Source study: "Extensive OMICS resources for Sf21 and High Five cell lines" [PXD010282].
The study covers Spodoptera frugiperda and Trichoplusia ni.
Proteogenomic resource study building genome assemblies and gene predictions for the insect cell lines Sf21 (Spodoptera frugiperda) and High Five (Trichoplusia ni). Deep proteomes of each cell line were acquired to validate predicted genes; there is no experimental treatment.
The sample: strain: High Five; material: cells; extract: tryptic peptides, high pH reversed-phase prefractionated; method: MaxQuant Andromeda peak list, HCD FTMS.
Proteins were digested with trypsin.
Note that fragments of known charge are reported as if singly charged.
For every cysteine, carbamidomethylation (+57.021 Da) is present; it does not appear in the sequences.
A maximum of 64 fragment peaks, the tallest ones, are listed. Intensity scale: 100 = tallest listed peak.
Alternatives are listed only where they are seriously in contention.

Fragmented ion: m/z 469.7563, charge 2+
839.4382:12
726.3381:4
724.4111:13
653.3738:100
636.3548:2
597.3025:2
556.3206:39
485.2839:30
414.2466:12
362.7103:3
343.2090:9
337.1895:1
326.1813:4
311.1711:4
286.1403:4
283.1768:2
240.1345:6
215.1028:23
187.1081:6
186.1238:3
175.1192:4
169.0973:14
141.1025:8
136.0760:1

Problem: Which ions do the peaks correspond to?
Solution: 175.12 (y1 +R) | 343.21 (y3 +PA) | 414.25 (y4 +A) | 485.28 (y5 +A) | 556.32 (y6 +A) | 653.37 (y7 +P) | 724.41 (y8 +A) | 362.71 (y8(2+)) | 839.44 (y9 +D) | 215.10 (b2 +VD) | 286.14 (b3 +A) | 326.18 (y3-NH3) | 187.11 (a2) | 141.10 (int AP-CO) | 169.10 (int AP) | 240.13 (int APA) | 311.17 (int APAA)

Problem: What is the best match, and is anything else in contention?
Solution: VDAPAAAPAR, probability 0.99

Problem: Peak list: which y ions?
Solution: y1, y3, y4, y5, y6, y7, y8 and y9.

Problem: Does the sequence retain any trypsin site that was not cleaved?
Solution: No missed sites.